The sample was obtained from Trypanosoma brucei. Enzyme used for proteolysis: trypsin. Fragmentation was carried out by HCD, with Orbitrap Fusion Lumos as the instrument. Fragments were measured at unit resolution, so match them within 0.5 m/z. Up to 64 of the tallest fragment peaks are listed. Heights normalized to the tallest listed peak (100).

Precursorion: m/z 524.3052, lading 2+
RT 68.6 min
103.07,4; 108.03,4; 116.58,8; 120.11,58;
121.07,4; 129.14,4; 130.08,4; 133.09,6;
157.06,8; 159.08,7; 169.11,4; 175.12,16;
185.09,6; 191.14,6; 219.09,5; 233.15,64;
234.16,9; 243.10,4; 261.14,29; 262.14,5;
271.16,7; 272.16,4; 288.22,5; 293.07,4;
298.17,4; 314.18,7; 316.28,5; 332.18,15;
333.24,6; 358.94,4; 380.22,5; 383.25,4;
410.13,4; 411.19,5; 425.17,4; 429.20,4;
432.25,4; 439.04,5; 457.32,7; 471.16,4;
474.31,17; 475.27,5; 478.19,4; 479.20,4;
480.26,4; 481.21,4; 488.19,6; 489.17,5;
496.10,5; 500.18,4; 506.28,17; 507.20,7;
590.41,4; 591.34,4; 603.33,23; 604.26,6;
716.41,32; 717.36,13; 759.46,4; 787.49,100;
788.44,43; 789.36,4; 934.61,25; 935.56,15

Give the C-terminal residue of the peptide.
Arginine, symbol R.

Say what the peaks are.
175.12 is y1+ +R, 288.22 is y2+ +I, 474.31 is y3+ +W, 603.33 is y4+ +E, 716.41 is y5+ +L, 787.49 is y6+ +A, 934.61 is y7+ +F, 261.14 is b2+ +LF, 332.18 is b3+ +A, 271.16 is y2-NH3+, 457.32 is y3-NH3+, 243.10 is b2-H2O+, 314.18 is b3-H2O+, 233.15 is a2+, 120.11 is immonium F, 159.08 is immonium W, 475.27 is y3+ M+1, 604.26 is y4+ M+1, 717.36 is y5+ M+1, 788.44 is y6+ M+1, 935.56 is y7+ M+1

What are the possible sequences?
LFALEWIR (99%)

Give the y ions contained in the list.
y1, y2, y3, y4, y5, y6 and y7.

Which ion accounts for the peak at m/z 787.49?
m/z 787.49, ion y6+, the last 6 residues (ALEWIR), charge 1+.